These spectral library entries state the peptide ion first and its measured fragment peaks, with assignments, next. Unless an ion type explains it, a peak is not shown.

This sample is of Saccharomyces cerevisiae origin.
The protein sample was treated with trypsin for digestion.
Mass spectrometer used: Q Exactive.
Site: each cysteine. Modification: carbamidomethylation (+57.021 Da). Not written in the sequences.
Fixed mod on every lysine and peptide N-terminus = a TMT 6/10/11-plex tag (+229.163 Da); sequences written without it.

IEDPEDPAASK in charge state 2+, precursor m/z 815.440
230.171 [71%] whole tag, 315.260 [17%] a1, 342.130 [8%] internal-EDP
343.255 [20%] b1, 376.276 [14%] y1, 444.302 [5%] a2
463.309 [18%] y2, 472.298 [19%] b2, 534.346 [13%] y3
581.257 [2%] internal-PEDPAA, 587.325 [94%] b3, 605.382 [5%] y4
684.425 [3%] y5-H2O, 702.436 [100%] y5, 785.427 [4%] a5
806.436 [2%] precursor-H2O^2+, 813.422 [5%] b5, 817.463 [7%] y6
928.447 [45%] b6, 1043.559 [34%] y8, 1096.544 [3%] b8
1158.585 [3%] y9, 1167.578 [3%] b9, 1287.630 [4%] y10
Conf.: 99%